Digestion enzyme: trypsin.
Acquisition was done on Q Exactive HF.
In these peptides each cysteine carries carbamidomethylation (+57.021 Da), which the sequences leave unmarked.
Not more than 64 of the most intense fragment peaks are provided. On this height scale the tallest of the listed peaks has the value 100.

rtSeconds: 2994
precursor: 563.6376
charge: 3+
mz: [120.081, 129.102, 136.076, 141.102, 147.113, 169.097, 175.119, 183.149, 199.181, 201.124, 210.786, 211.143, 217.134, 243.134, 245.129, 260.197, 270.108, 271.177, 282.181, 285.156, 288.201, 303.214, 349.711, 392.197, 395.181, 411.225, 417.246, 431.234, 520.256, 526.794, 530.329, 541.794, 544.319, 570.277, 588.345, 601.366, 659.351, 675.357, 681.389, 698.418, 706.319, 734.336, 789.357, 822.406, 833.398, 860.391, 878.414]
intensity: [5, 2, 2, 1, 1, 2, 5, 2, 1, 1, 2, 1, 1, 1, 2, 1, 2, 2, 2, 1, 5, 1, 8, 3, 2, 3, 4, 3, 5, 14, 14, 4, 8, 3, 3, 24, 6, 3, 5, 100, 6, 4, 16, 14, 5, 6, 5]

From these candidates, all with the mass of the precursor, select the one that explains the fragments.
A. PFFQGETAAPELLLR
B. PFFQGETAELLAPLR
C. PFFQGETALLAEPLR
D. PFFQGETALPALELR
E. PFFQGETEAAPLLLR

Select D (PFFQGETALPALELR). Matched b and y ion counts: 7 for A, 7 for B, 9 for C, 11 for D and 6 for E.

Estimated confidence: 99%
Peak labels:
imm(F): 120.081
int. PA-28: 141.102
int. PA: 169.097
y1: 175.119
int. LP-28: 183.149
int. LP: 211.143
a2: 217.134
int. LE: 243.134
b2: 245.129
y2-17: 271.177
int. ALP: 282.181
y2: 288.201
y6(2+): 349.711
b3: 392.197
int. PALE: 411.225
y3: 417.246
b4: 520.256
y4: 530.329
y5: 601.366
y6-17: 681.389
y6: 698.418
b6: 706.319
b7-18: 789.357
b8-18: 860.391